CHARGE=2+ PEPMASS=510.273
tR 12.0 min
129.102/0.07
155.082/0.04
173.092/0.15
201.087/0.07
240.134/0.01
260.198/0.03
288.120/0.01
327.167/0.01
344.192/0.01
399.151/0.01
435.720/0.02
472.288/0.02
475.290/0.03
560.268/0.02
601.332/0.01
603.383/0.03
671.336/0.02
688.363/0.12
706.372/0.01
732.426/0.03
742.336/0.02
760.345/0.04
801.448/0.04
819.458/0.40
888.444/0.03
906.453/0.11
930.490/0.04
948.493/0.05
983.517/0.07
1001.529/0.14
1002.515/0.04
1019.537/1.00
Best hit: AESEKSQKL
Match confidence: firm
Modifications: none
Chemical formula: C42H74N12O17
Theoretical neutral mass: 1018.5295 Da
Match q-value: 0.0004
Observed mass: 1018.531 Da
Ion assignments: {"a2": 173.092, "b2": 201.087, "y2": 260.198, "b3": 288.120, "int. KSQ": 344.192, "b4-18": 399.151, "b8-18(2+)": 435.720, "int. KSQK": 472.288, "y4": 475.290, "y5": 603.383, "y6": 732.426, "b7-18": 742.336, "b7": 760.345, "y7-18": 801.448, "y7": 819.458, "b8": 888.444, "y8-18": 930.490, "y8": 948.493, "precursor": 1019.537}

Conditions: The origin of the sample is Homo sapiens. Sample details: material: primary tumor tissue (colon); clinical group: colorectal adenocarcinoma; extract: HLA class I peptides (W6/32 immunoprecipitation). Proteolytic digestion was not part of the sample preparation. For these measurements the instrument was Orbitrap Ascend.